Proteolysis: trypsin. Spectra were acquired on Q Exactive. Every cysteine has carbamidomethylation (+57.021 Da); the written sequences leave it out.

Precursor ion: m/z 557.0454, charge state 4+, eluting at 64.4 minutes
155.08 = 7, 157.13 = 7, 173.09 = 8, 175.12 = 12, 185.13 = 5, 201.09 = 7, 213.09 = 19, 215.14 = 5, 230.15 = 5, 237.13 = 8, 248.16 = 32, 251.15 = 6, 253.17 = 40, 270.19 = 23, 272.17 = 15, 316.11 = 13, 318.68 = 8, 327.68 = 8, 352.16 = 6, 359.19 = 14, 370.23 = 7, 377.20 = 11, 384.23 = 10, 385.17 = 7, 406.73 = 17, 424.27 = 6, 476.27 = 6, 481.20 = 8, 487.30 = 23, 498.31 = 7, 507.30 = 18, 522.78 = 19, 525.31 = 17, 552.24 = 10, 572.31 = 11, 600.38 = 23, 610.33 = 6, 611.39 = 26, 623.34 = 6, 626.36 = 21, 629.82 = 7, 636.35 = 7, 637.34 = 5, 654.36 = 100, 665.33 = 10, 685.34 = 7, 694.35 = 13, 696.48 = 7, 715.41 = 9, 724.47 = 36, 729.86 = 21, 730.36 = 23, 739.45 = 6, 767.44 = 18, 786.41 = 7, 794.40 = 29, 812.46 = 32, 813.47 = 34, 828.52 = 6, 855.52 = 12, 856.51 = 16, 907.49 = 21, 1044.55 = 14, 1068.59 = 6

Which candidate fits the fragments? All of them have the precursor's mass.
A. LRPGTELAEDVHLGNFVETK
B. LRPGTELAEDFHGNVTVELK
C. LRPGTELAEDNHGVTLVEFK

A; LRPGTELAEDVHLGNFVETK. Matched ions (b and y): 20 for A, 12 for B and 12 for C.

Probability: 99%
Peak identities: 155.08 = internal-PG | 157.13 = internal-LA-CO | 173.09 = internal-AE-CO | 175.12 = b_3-H2O++ | 185.13 = internal-LA | 201.09 = internal-AE | 230.15 = y_2-H2O | 237.13 = internal-VH | 248.16 = y_2 | 251.15 = internal-HL | 253.17 = b_2-NH3 | 270.19 = b_2 | 316.11 = internal-AED | 318.68 = b_6-H2O++ | 327.68 = b_6++ | 352.16 = internal-DVH | 359.19 = y_3-H2O | 377.20 = y_3 | 384.23 = b_7++ | 385.17 = internal-PGTE | 424.27 = b_4 | 476.27 = y_4 | 481.20 = internal-EDVH | 507.30 = b_5-H2O | 522.78 = y_9++ | 525.31 = b_5 | 572.31 = y_10++ | 623.34 = y_5 | 626.36 = a_6 | 629.82 = y_11++ | 636.35 = b_6-H2O | 637.34 = b_6-NH3 | 654.36 = b_6 | 685.34 = y_12-H2O++ | 694.35 = y_12++ | 729.86 = y_13++ | 730.36 = y_13++ iso1 | 767.44 = b_7 | 786.41 = y_14++ | 794.40 = y_7 | 907.49 = y_8 | 1044.55 = y_9
Probable second peptide in the scan: RIEVLLMPDLPSKR (3+), giving 487.30 = y_4 | 600.38 = y_5 | 611.39 = b_5 | 715.41 = y_6 | 724.47 = b_6 | 812.46 = y_7 | 855.52 = b_7